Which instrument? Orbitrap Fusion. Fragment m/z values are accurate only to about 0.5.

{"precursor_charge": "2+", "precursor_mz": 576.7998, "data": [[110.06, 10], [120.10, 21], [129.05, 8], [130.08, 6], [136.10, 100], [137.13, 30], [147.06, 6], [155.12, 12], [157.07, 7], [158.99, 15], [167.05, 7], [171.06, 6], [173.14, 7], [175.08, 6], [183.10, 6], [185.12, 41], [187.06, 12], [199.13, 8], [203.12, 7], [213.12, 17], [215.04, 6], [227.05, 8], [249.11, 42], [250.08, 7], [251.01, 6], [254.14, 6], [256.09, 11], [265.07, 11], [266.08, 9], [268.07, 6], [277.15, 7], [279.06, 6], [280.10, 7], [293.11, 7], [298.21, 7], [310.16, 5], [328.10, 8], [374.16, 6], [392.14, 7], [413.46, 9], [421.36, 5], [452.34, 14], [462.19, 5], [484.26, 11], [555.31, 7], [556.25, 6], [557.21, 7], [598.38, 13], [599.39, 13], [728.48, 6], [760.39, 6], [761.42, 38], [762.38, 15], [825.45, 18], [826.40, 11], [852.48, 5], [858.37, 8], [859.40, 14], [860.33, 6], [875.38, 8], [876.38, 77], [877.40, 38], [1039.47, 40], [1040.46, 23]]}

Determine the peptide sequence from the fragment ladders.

The precursor has m/z 576.7998 and charge 2+, which gives a neutral mass of 1151.585 Da.

Beginning at water plus a proton (19.018), read the y ions from the C-terminus:
y? 185.12: +166.10 = an unresolved gap
y? 298.21: +113.09 = L/I
y? 484.26: +186.05 = a gap (could be W, or A + D, or E + G, or S + V, in either order)
y? 598.38: +114.12 = N
y? 761.42: +163.04 = Y
y? 876.38: +114.96 = D
y? 1039.47: +163.09 = Y
Gap from the last y ion to MH+: 113.12 = L/I

Here is the b series, read from the N-terminus and starting from a proton (1.007):
b2 277.15: +276.14 = a gap (could be E + F, or E + M(+15.99), or L/I + Y, in either order)
b3 392.14: +114.99 = D
b4 555.31: +163.17 = Y

Reading, N- to C-terminus: LYDYN{186.05}L{166.10} (unresolved stretches are given as masses). L stands for leucine or isoleucine, which have the same mass.

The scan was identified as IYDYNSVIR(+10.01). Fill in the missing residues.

The gap of 186.05 is SV, calculated 186.100.
The gap of 166.10 is R(+10.01), calculated 166.109.
Calculated mass 1151.585 Da; observed 1151.585 Da.

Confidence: 0.99
Assignments:
185.12 → y1+
298.21 → y2+
484.26 → y4+
598.38 → y5+
761.42 → y6+
876.38 → y7+
1039.47 → y8+
277.15 → b2+
392.14 → b3+
555.31 → b4+
167.05 → y1-H2O+
280.10 → y2-H2O+
858.37 → y7-H2O+
859.40 → y7-NH3+
374.16 → b3-H2O+
249.11 → a2+
136.10 → Y immonium
762.38 → y6+ iso1
860.33 → y7-NH3+ iso1
877.40 → y7+ iso1
1040.46 → y8+ iso1